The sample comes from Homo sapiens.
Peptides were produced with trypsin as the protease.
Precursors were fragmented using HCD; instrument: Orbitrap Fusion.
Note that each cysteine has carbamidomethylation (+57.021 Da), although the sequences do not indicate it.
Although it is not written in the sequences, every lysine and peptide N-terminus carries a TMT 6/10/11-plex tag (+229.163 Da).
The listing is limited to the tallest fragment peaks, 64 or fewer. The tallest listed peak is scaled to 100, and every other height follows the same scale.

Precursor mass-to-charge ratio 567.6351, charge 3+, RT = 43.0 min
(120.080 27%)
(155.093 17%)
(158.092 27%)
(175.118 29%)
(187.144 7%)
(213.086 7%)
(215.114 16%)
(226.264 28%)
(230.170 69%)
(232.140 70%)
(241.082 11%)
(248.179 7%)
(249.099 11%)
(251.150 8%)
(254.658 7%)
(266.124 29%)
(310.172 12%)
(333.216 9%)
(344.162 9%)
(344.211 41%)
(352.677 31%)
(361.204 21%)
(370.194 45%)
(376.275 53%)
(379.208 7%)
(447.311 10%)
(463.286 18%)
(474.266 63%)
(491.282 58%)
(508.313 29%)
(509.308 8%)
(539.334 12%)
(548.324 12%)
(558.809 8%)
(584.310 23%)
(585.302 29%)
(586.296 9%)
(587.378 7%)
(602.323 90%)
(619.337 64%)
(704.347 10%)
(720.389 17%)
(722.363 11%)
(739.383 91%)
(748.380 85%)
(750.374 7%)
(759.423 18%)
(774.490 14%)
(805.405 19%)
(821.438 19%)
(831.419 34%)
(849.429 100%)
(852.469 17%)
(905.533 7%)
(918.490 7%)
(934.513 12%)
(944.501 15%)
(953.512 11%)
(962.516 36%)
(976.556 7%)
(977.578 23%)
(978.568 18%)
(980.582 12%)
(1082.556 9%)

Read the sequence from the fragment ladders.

Precursor at m/z 567.6351 and 3+, hence neutral mass 1699.883 Da.

y-ion ladder, read starting at the C-terminus, from H2O plus a proton (19.018):
y1 175.118: +156.100 = R
y2 232.140: +57.022 = G
y4 474.266: +242.126 = a gap that may be E + L/I (this step gives no order)
y5 602.323: +128.057 = Q
y6 739.383: +137.060 = H
y7 852.469: +113.086 = L/I
y8 953.512: +101.043 = T
y9 1082.556: +129.044 = E
Last y ion to whole peptide (MH+): 618.33 = residues not identified by this step

b ladder as read from the N-terminus, with a proton (1.007) as the base:
b1 344.211: +343.204 = N with the terminal +229.16
b2 491.282: +147.071 = F
b3 619.337: +128.055 = Q
b4 748.380: +129.043 = E
b5 849.429: +101.049 = T
b6 962.516: +113.087 = L/I

Putting the steps together: NFQETLHQ[242.126 Da]GR. This is not a full sequence. I and L are not distinguished.

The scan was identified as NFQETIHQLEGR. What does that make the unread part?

LE accounts for the 242.126 gap (calc. 242.127).
Total: 1699.884 Da calculated, 1699.883 Da from the precursor.

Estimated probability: 99%
Annotated peaks:
175.118  y1
232.140  y2
474.266  y4
602.323  y5
739.383  y6
370.194  y6²⁺
852.469  y7
953.512  y8
1082.556  y9
344.211  b1
491.282  b2
619.337  b3
748.380  b4
849.429  b5
962.516  b6
158.092  y1-NH3
215.114  y2-NH3
584.310  y5-H2O
585.302  y5-NH3
722.363  y6-NH3
831.419  b5-H2O
944.501  b6-H2O
463.286  a2
720.389  a4
821.438  a5
934.513  a6
251.150  int. IH
266.124  int. HQ
379.208  int. IHQ
120.080  Imm-F
230.170  whole tag